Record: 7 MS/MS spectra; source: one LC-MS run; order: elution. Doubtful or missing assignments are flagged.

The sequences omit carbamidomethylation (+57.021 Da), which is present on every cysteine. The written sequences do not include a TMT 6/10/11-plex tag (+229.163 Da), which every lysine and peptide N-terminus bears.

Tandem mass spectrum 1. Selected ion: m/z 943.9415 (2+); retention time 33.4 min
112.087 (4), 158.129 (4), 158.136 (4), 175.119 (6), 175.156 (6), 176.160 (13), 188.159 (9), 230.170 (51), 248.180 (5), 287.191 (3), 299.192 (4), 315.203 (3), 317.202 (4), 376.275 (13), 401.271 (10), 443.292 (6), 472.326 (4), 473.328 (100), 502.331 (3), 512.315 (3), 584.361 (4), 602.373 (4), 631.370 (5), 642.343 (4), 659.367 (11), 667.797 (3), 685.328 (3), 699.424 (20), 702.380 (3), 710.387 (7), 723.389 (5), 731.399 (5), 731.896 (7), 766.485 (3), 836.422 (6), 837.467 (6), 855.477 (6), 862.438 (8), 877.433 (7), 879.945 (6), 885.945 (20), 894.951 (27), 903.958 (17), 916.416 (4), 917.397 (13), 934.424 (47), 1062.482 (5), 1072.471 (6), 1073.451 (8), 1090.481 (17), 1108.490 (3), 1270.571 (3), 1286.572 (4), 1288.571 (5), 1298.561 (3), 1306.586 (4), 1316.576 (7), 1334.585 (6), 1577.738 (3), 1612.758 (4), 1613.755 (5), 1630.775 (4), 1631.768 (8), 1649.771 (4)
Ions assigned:
m/z 473.33: y2
m/z 230.17: tag ion
m/z 934.42: b6
m/z 894.95: parent-H3PO4²⁺
m/z 699.42: y4
m/z 1090.48: b8-H3PO4
m/z 917.40: b6-NH3
m/z 376.28: y1
m/z 659.37: b4
m/z 1316.58: b10-H3PO4
m/z 855.48: y6-H3PO4
m/z 443.29: b2
m/z 631.37: a4
m/z 112.09: Imm-R-NH3
m/z 916.42: b6-H2O
m/z 584.36: y3-H2O
m/z 602.37: y3
m/z 642.34: b4-NH3
m/z 287.19: b1
m/z 502.33: a3
m/z 512.32: b3-H2O
Interpretation: GRSECDSS[+79.9663]PEPK - strong or GRSECDS[+79.9663]SPEPK - very weak
The site of the modification is ambiguous.

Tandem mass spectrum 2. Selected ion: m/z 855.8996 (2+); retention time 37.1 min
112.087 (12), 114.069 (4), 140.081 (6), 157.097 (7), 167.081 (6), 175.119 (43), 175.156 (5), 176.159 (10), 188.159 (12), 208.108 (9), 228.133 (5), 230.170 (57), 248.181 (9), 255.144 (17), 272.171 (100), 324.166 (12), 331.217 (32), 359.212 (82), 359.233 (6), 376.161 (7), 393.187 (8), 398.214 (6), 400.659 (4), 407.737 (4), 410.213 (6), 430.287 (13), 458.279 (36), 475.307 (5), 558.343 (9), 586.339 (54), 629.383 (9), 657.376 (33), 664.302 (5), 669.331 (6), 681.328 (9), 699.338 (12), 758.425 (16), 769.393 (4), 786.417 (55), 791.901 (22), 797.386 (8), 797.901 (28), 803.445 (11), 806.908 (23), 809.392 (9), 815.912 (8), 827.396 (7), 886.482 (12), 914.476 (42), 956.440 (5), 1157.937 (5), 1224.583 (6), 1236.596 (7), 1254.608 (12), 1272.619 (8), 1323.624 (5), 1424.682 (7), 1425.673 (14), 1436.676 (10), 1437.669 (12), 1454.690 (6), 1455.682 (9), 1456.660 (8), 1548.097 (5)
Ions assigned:
m/z 272.17: y2
m/z 359.21: b1
m/z 230.17: tag ion
m/z 786.42: b5
m/z 586.34: b3
m/z 175.12: y1
m/z 914.48: b6
m/z 458.28: b2
m/z 657.38: b4
m/z 331.22: a1
m/z 806.91: parent-H3PO4²⁺
m/z 255.14: y2-NH3
m/z 758.43: a5
m/z 430.29: a2
m/z 886.48: a6
m/z 1254.61: b10-H2O
m/z 699.34: y7-H3PO4
m/z 112.09: Imm-R-NH3
m/z 558.34: a3
m/z 629.38: a4
m/z 1272.62: b10
m/z 827.40: y8-H3PO4
m/z 956.44: y9-H3PO4
m/z 228.13: internal VQ
m/z 769.39: b5-NH3
Interpretation: EVQAEQPSSSS[+79.9663]PR - strong or EVQAEQPS[+79.9663]SSSPR - very weak
The site of the modification is ambiguous.

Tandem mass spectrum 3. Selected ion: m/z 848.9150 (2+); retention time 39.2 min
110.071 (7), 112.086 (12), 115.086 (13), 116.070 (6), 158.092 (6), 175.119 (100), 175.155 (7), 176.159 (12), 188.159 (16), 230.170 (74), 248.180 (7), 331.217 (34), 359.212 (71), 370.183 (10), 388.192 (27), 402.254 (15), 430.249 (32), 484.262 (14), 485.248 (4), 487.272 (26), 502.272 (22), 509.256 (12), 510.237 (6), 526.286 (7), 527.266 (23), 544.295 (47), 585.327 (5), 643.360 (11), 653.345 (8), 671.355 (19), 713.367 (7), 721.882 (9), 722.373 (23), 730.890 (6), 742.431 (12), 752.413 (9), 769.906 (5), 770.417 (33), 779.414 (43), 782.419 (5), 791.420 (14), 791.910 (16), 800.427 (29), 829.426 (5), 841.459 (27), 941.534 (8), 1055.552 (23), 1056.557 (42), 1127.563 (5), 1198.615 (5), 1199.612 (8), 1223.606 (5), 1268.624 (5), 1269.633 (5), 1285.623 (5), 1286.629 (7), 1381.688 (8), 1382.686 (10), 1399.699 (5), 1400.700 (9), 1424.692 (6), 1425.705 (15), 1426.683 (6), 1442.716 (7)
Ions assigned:
m/z 175.12: y1
m/z 230.17: tag ion
m/z 359.21: b1
m/z 544.30: y5-H3PO4
m/z 331.22: y2
m/z 770.42: b6
m/z 430.25: b2
m/z 841.46: b7
m/z 487.27: b3
m/z 1055.55: b9
m/z 671.36: b5
m/z 402.25: a2
m/z 742.43: a6
m/z 112.09: Imm-R-NH3
m/z 643.36: a5
m/z 752.41: b6-H2O
m/z 653.35: b5-H2O
m/z 158.09: y1-NH3
m/z 829.43: y8-H3PO4
m/z 1269.63: b12-H3PO4 M+1
m/z 1268.62: b12-H3PO4
Interpretation: EAGPSVAVDSS[+79.9663]GRR - moderate or EAGPSVAVDS[+79.9663]SGRR - very weak
The site of the modification is ambiguous.

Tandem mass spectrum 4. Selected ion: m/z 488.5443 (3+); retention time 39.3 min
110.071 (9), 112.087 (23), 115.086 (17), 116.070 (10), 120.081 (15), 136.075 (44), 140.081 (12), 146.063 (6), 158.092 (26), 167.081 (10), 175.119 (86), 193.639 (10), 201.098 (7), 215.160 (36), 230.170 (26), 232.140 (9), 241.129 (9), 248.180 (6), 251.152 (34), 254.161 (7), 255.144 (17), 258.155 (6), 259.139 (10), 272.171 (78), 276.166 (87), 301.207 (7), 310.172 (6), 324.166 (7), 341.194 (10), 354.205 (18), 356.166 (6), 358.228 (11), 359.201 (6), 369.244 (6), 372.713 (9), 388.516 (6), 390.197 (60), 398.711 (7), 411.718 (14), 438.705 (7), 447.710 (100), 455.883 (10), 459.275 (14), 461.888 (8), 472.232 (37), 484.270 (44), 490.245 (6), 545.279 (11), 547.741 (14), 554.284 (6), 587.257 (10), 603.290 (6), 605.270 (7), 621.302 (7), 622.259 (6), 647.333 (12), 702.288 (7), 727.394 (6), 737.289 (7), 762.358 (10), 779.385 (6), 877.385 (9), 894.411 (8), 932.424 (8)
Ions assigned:
m/z 447.71: b5²⁺
m/z 175.12: y1
m/z 272.17: y2
m/z 390.20: b4²⁺
m/z 136.08: Imm-Y
m/z 484.27: b2-NH3
m/z 472.23: y4-H3PO4
m/z 251.15: b2²⁺
m/z 230.17: tag ion
m/z 158.09: y1-NH3
m/z 112.09: Imm-R-NH3
m/z 255.14: y2-NH3
m/z 547.74: b7-H3PO4²⁺
m/z 647.33: b3-NH3
m/z 762.36: b4-NH3
m/z 587.26: y5-H3PO4
m/z 193.64: b1²⁺
m/z 455.88: parent-H3PO4³⁺
m/z 341.19: y3-H3PO4
m/z 877.39: b5-NH3
m/z 894.41: b5
m/z 254.16: y2-H2O
m/z 438.71: b5-H2O²⁺
m/z 702.29: y6-H3PO4
m/z 779.39: b4
Interpretation: RDYDDMS[+79.9663]PR - very strong

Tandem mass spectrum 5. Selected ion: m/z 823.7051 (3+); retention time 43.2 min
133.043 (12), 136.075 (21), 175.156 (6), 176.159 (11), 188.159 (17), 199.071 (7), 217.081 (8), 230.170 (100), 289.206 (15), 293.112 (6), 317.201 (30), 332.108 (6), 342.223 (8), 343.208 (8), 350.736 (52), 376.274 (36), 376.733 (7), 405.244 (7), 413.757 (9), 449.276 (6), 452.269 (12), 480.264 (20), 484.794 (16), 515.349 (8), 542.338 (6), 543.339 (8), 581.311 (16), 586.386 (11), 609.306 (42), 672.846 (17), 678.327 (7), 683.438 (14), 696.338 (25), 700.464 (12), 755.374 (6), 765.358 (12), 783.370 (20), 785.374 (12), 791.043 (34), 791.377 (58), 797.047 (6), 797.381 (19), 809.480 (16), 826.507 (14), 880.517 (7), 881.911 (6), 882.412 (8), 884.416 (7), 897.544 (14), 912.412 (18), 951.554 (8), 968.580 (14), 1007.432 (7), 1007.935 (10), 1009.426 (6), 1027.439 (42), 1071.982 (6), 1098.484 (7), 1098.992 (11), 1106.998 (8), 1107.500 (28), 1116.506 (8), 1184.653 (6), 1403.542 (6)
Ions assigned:
m/z 230.17: tag ion
m/z 791.38: parent-H3PO4³⁺ M+1
m/z 350.74: y4²⁺
m/z 609.31: b3
m/z 1027.44: b7
m/z 376.27: y1
m/z 791.04: parent-H3PO4³⁺
m/z 317.20: b1
m/z 696.34: b4
m/z 136.08: Imm-Y
m/z 480.26: b2
m/z 783.37: b5
m/z 912.41: b6
m/z 672.85: y11-H3PO4²⁺
m/z 484.79: y8-H3PO4²⁺
m/z 581.31: a3
m/z 289.21: a1
m/z 683.44: y4-NH3
m/z 968.58: y8-H3PO4
m/z 826.51: y6-H3PO4
m/z 897.54: y7-H3PO4
m/z 765.36: b5-H2O
m/z 452.27: a2
m/z 133.04: Imm-C(cam)
m/z 700.46: y4
m/z 586.39: y3-NH3
m/z 413.76: y6-H3PO4²⁺
m/z 882.41: y15-H3PO4²⁺ M+1
m/z 342.22: y4-NH3²⁺
m/z 515.35: y2-NH3
m/z 217.08: internal ES
m/z 199.07: internal ES-H2O
m/z 678.33: b4-H2O
m/z 884.42: a6
m/z 1403.54: b10
m/z 881.91: y15-H3PO4²⁺
m/z 755.37: a5
m/z 1184.65: y10-H3PO4
m/z 332.11: internal SED
m/z 449.28: y7-H3PO4²⁺
m/z 293.11: internal YE
m/z 1009.43: b7-H2O
Interpretation: SYESSEDCSEAAGS[+79.9663]PARK - very strong

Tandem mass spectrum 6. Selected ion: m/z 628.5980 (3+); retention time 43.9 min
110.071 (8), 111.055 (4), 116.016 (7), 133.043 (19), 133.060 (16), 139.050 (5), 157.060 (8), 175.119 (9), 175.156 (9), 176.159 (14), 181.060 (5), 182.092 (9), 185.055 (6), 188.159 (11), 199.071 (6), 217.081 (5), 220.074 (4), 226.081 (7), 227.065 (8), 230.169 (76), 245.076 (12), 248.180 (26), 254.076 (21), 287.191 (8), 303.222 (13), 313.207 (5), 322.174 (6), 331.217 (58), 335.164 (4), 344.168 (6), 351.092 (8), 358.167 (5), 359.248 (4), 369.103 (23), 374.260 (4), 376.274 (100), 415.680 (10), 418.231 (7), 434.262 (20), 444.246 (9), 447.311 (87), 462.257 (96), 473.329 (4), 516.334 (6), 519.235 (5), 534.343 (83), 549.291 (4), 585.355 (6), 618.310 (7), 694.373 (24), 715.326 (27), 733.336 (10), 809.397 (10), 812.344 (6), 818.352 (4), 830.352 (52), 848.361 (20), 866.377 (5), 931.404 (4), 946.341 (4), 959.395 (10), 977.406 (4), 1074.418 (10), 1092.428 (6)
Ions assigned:
m/z 376.27: y1
m/z 462.26: b2
m/z 447.31: y2
m/z 534.34: y3
m/z 230.17: tag ion
m/z 331.22: b1
m/z 694.37: y4
m/z 848.36: b6-H3PO4
m/z 434.26: a2
m/z 133.04: Imm-C(cam)
m/z 303.22: a1
m/z 245.08: internal DE
m/z 809.40: y5
m/z 733.34: b5-H3PO4
m/z 444.25: b2-H2O
m/z 227.07: internal DE-H2O
m/z 618.31: b4-H3PO4
m/z 1092.43: b8-H3PO4
m/z 516.33: y3-H2O
m/z 217.08: internal DE-CO
m/z 977.41: b7-H3PO4
m/z 359.25: y1-NH3
m/z 549.29: b3
m/z 946.34: b6
Interpretation: TMSS[+79.9663]DDEDCSAK - strong

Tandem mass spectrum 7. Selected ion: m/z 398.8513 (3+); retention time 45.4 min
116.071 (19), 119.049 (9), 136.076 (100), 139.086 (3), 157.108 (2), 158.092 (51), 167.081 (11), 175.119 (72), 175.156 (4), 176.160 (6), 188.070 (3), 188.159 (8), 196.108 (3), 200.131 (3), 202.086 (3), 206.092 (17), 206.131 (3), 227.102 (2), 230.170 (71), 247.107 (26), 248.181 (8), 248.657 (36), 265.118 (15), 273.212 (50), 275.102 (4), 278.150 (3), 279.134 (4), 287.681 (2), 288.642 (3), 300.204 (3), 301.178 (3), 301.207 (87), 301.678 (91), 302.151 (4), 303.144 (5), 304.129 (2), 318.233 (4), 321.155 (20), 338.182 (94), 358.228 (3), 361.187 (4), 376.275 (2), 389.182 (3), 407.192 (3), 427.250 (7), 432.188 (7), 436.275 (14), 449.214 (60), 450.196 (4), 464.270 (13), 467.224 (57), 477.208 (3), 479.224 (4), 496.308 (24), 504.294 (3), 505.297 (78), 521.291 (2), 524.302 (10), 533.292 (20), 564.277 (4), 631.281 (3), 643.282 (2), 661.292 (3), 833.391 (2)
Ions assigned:
m/z 136.08: Imm-Y
m/z 338.18: y2
m/z 301.21: b1
m/z 175.12: y1
m/z 230.17: tag ion
m/z 449.21: y3-H2O
m/z 467.22: y3
m/z 158.09: y1-NH3
m/z 273.21: a1
m/z 533.29: b3-H3PO4
m/z 321.16: y2-NH3
m/z 436.28: a2
m/z 464.27: b2
m/z 450.20: y3-NH3
m/z 564.28: y4
m/z 157.11: y1-H2O
m/z 227.10: internal PE
Interpretation: AYS[+79.9663]PEYR - very strong

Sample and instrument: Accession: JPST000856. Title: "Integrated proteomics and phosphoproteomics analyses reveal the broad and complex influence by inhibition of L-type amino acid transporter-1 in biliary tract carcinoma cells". Species sampled: Homo sapiens. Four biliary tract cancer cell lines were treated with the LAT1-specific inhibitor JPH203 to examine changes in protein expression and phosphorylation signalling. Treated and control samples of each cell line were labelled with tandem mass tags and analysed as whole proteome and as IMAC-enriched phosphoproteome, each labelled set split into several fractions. Experimental condition: strain: KKU-213; material: biliary tract cancer cells; extract: IMAC phosphopeptide enrichment. Peptides were generated by digestion with trypsin. Recorded on Q Exactive.